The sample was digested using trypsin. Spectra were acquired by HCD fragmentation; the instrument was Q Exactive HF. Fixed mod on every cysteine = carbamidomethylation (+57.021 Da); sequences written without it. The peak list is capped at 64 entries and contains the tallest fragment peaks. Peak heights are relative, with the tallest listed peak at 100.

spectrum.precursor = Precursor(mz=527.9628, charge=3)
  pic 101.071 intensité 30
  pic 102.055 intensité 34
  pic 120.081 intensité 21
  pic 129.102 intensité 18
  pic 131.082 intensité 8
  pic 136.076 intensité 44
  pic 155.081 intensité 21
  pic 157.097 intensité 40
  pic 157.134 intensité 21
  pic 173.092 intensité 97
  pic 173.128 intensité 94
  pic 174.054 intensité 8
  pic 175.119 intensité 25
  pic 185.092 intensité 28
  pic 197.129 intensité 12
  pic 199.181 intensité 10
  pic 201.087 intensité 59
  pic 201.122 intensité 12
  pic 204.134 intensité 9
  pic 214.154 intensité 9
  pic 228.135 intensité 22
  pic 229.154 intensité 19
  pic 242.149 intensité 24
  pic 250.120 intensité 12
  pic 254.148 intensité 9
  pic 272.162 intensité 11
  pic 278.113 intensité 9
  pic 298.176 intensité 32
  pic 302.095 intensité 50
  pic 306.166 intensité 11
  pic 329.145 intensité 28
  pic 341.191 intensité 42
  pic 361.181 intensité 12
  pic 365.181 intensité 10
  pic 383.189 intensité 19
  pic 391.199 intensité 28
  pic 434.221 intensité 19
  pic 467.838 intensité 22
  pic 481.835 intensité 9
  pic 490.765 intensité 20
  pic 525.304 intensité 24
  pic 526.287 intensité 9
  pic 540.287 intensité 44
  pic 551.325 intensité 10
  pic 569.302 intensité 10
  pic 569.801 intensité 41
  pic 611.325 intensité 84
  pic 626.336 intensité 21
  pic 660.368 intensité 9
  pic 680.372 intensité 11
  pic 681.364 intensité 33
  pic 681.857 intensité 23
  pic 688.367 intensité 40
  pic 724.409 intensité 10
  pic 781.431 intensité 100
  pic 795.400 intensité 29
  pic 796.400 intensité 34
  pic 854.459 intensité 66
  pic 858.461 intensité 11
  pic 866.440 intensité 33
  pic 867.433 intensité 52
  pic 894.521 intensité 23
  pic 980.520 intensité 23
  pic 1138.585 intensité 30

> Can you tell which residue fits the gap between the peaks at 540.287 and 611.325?
That is a gap of 71.038, so it matches alanine (A) (residue mass 71.037).

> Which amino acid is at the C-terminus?
Residue: lysine (K).

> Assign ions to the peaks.
y2 +GK	204.13
y3 +H	341.19
y5 +AQ	540.29
y6 +A	611.33
y6^2+	306.17
y7 +L	724.41
y8 +G	781.43
y9 +L	894.52
b2 +SP	185.09
b3 +I	298.18
b5 +IN	525.30
b6 +Y	688.37
y1-H2O	129.10
b13-NH3^2+	681.36
a2	157.10
a6	660.37
int(GLA)	242.15
int(INY)	391.20
imm Q	101.07
imm Y	136.08

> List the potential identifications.
SPIINYLGLAAQHGK, probability 99%
Further peaks fit a co-eluting peptide: AEQLSALADEFTKR, 3+, precursor 526.94. Ions: y1 175.12, b2 201.09, b3 329.15, y4 551.33, y5 680.37, y6 795.40, y7 866.44